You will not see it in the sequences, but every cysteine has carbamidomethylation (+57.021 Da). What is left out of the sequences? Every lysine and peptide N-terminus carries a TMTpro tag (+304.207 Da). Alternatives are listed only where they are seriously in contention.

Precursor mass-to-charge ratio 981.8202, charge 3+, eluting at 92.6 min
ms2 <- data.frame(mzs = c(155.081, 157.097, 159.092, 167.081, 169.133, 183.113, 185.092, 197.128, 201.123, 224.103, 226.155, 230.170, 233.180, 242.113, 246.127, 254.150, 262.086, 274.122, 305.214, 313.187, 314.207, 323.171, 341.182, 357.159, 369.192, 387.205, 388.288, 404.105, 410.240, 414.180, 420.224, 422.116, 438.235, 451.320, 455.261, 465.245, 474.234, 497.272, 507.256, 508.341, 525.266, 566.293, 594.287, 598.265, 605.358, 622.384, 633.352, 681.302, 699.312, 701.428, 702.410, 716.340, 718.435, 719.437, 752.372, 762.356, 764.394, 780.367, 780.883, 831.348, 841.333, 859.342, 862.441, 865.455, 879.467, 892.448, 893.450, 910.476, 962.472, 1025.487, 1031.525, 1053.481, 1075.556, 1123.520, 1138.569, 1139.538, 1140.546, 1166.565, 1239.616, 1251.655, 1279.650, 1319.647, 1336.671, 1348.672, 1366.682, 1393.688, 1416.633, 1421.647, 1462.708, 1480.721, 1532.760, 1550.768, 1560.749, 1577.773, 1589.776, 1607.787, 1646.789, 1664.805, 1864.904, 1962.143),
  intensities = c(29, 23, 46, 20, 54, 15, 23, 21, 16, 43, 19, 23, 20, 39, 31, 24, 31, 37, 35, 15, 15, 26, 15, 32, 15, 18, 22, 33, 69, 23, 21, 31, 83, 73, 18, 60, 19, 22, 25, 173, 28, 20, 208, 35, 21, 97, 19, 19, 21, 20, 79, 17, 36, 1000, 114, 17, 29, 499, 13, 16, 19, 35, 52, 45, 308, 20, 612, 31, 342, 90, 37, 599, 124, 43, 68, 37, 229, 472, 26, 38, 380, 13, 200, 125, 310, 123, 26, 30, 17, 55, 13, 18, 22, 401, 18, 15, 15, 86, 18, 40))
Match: CEWLCLLSPSGPVCTCPNGK
Certainty: 99%
Alternatives: none found
Modifications: only the fixed ones
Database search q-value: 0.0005
Measured neutral mass: 2942.439 Da
Peaks accounted for: 719.437 y(4), 893.450 b(4), 1053.481 b(5), 780.367 b(3), 1166.565 b(6), 1577.773 y(12), 1279.650 b(7), 1366.682 b(8), 879.467 y(5), 1140.546 y(7), 594.287 b(2), 1336.671 y(9), 508.341 y(2), 1348.672 b(8)-H2O, 1393.688 y(10), 752.372 a(3), 622.384 y(3), 1025.487 a(5), 1664.805 y(13), 438.235 PSGPV internal, 702.410 y(4)-NH3, 451.320 y(1), 1138.569 a(6), 465.245 b(1), 1480.721 y(11), 169.133 PV-CO internal, 862.441 y(5)-NH3, 159.092 immonium W, 865.455 a(4), 224.103 PSG-H2O internal, 1123.520 y(7)-NH3, 242.113 PSG internal, 1251.655 a(7), 274.122 LC internal, 598.265 PSGPVC internal, 305.214 whole tag, 404.105 CTC-H2O internal, 357.159 PVC internal, 422.116 CTC internal, 246.127 LC-CO internal, 262.086 CT internal, 155.081 GP internal, 1239.616 y(8), 254.150 GPV internal, 157.097 SP-CO internal, 185.092 SP internal, 414.180 GPVC internal, 1560.749 y(12)-NH3, 605.358 y(3)-NH3, 197.128 PV internal, 701.428 y(4)-H2O, 167.081 SP-H2O internal, 566.293 a(2), 387.205 LCL internal, 1589.776 b(11)-H2O, 1550.768 b(10), 1462.708 y(11)-H2O, 762.356 b(3)-H2O, 201.123 LS internal, 1646.789 y(13)-H2O, 1607.787 b(11), 314.207 LLS internal, 183.113 LS-H2O internal, 341.182 SGPV internal, 780.883 y(12)-NH3 2+, 1532.760 b(10)-H2O, 1319.647 y(9)-NH3

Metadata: The sample was taken from Rattus norvegicus. Young adult (8 weeks) and aged (70 weeks) rats received ethanol or water by gavage every other day ten times, then were tested for spatial memory and behavioral flexibility. Hippocampal proteomes and phosphoproteomes were compared between ethanol- and water-treated rats within each age group using TMTpro multiplexing, with one plex per age group fractionated into many runs. Digestion protease: trypsin. Acquired on Q Exactive HF.